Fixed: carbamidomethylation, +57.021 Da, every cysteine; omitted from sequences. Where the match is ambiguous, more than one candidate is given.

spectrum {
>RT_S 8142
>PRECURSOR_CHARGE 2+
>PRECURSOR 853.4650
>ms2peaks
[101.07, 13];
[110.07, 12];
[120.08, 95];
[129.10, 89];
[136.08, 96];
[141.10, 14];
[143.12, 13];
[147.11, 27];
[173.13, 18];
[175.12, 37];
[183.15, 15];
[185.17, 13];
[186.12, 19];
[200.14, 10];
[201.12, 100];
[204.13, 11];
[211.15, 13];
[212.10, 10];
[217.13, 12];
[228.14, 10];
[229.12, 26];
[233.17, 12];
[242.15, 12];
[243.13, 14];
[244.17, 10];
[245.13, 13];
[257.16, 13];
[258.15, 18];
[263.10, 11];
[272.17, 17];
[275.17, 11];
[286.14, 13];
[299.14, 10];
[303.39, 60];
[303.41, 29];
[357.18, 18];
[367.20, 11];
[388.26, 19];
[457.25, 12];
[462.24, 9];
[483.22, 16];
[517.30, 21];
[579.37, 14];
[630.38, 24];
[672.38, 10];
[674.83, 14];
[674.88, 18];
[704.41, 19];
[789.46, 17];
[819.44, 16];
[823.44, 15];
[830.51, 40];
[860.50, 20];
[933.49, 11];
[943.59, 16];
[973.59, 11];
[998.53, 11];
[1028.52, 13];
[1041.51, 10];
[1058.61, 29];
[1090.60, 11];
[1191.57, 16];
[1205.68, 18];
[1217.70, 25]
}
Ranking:
1. DLGGGTFDISILEIQK - fairly high, 90%
Modified residues: none
Elemental formula: C76H124N18O26
Precursor mass error: +12.9 ppm
Explained intensity: 43%
Bonds covered: 11 of 15
Neutral mass: 1704.915 Da
Residues whose order the peaks leave open: D1-L2, G4-T6, S10-I11
Interpreted peaks:
201.12: a2
120.08: Imm-F
129.10: y1-18
830.51: y7
1058.61: y9
147.11: y1
229.12: b2
630.38: y5
517.30: y4
388.26: y3
1205.68: y10
258.15: a3
943.59: y8
483.22: b6-18
101.07: Imm-Q
257.16: y2-18
286.14: b3
275.17: y2
228.14: int. LGG

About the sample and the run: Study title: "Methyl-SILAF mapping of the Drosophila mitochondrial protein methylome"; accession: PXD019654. The sample was taken from Drosophila melanogaster. Digestion protease: trypsin. The fragmentation method was HCD.